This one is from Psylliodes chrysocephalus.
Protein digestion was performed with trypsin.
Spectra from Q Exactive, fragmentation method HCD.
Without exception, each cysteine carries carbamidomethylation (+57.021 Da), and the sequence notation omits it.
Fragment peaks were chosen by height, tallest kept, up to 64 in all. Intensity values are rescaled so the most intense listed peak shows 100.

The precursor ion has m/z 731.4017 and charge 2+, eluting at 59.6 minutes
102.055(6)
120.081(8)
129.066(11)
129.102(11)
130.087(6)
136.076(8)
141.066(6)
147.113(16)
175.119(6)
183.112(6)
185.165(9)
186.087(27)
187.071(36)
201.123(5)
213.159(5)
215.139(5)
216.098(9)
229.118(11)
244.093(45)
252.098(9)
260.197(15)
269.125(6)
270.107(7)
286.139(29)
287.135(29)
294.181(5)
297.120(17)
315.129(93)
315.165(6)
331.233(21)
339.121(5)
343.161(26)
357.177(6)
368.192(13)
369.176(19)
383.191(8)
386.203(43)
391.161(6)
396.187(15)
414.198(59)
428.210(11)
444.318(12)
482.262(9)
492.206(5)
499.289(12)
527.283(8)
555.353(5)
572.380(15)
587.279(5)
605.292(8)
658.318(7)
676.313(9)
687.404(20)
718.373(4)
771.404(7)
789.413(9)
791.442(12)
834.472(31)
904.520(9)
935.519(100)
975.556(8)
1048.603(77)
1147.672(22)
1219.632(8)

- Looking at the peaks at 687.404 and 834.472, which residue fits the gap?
  gap=147.068; residue=phenylalanine (F); residue mass=147.068

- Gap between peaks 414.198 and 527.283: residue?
  The interval measures 113.085 and matches leucine or isoleucine (L/I), residue mass 113.084.

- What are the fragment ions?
  147.11: y1, 260.20: y2, 331.23: y3, 444.32: y4, 572.38: y5, 687.40: y6, 834.47: y7, 935.52: y8, 1048.60: y9, 1147.67: y10, 129.07: b2, 186.09: b3, 315.13: b4, 414.20: b5, 527.28: b6, 129.10: y1-H2O, 130.09: y1-NH3, 555.35: y5-NH3, 297.12: b4-H2O, 396.19: b5-H2O, 287.14: a4, 386.20: a5, 499.29: a6, 185.17: int VI-CO, 187.07: int GE, 201.12: int EV-CO, 213.16: int VI, 215.14: int IT, 216.10: int DQ-CO, 229.12: int EV, 244.09: int DQ, 286.14: int GEV, 343.16: int GGEV, 357.18: int DQL, 391.16: int FDQ, 492.21: int TFDQ, 102.06: imm E, 120.08: imm F

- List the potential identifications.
  AGGEVITFDQLALK
Confidence: 99%